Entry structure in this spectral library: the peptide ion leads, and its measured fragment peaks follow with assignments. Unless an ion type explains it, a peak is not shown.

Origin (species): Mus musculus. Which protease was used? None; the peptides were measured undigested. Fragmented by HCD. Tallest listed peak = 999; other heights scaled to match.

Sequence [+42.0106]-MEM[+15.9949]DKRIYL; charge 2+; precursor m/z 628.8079
102.06	182	Imm-E
104.05	122	Imm-M
132.10	84	y1+
136.08	194	Imm-Y
146.06	218	a1+
174.06	196	b1+
295.17	143	y2+
303.10	105	b2+
425.18	75	b6++
445.76	58	y7-CH4SO++
477.76	68	y7++
510.28	108	y8-CH4SO++
533.27	74	y8-H2O++
542.28	139	y8++
563.26	77	b8++
564.35	87	y4+
596.81	999	precursor-CH4SO++
619.80	52	precursor-H2O++
692.45	200	y5+
807.47	137	y6+
890.51	80	y7-CH4SO+
1019.55	78	y8-CH4SO+
1083.55	53	y8+
Reliability: 0.99